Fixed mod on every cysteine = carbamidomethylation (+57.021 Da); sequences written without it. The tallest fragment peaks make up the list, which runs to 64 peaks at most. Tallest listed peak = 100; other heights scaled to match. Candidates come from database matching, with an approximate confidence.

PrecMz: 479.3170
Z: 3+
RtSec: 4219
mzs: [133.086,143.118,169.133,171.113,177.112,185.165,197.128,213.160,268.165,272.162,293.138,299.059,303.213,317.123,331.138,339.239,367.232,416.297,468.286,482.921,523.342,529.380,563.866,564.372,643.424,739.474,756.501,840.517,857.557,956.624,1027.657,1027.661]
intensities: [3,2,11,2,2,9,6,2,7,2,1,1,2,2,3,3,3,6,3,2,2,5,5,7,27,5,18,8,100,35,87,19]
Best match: LVPVAVTLNLLKR [99%]
Molecular formula: C67H122N18O16
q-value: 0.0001
Ions assigned: 143.118: int. VA-CO | 169.133: int. VP-CO | 171.113: int. VA | 185.165: a2 | 197.128: int. VP | 213.160: b2 | 268.165: int. PVA | 272.162: int. AVT | 303.213: y2 | 367.232: int. VPVA | 416.297: y3 | 529.380: y4 | 563.866: y10++ | 564.372: y10++ isotope | 643.424: y5 | 739.474: y6-NH3 | 756.501: y6 | 857.557: y7 | 956.624: y8 | 1027.661: y9

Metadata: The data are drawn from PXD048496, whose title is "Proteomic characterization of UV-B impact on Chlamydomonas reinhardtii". The biological source of the sample is Chlamydomonas reinhardtii. Sample details: material: cells, membrane-enriched pellet; treatment: control (UV-B blocked); time: 16 h; medium: High Salt Medium. Digestion of the proteins employed trypsin. Run on Q Exactive HF.